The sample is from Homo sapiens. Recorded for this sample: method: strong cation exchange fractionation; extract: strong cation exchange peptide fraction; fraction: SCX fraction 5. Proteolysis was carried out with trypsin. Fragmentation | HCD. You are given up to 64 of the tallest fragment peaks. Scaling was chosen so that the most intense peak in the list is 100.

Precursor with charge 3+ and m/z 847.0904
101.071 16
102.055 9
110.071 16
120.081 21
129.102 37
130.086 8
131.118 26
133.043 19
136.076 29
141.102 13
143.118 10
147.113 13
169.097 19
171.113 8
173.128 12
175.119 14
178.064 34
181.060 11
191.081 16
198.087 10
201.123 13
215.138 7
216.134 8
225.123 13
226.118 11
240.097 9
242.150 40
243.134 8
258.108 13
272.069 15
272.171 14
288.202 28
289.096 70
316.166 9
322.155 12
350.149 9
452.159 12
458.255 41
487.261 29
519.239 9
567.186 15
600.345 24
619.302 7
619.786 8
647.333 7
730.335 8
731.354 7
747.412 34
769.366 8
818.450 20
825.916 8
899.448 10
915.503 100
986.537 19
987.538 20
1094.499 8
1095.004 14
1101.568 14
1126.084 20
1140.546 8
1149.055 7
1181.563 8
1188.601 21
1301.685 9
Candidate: C(cam)QYDLTLSKELSDAPAFISQPR
Chance of being right: 0.99
Other contenders: none
Chemical formula: C111H175N29O37S
Theoretical neutral mass: 2538.2424 Da
Mass error: +2.7 ppm
Explained intensity: 63%
Bond coverage: 14 of 21
Protein: Titin (TTN, Q8WZ42)
Position in protein: 34047-34068
Species: Homo sapiens
Observed mass: 2538.249 Da
Fragment ions: 915.503 y8 | 289.096 b2 | 458.255 y8^2 | 747.412 y6 | 136.076 imm Y | 487.261 y4 | 600.345 y5 | 1188.601 y11 | 120.081 imm F | 818.450 y7 | 1126.084 y20^2 | 987.538 y9+i | 986.537 y9 | 133.043 a1 | 169.097 AP internal | 101.071 imm Q | 272.069 b2-17 | 567.186 b4 | 272.171 y2 | 1101.568 y10 | 175.119 y1 | 225.123 EL-18 internal | 201.123 LS internal | 141.102 AP-28 internal | 452.159 b3 | 173.128 LS-28 internal | 226.118 QP internal | 102.055 imm E | 316.166 PAF internal | 1301.685 y12 | 243.134 EL internal | 216.134 SK internal | 619.786 b10^2 | 215.138 LT internal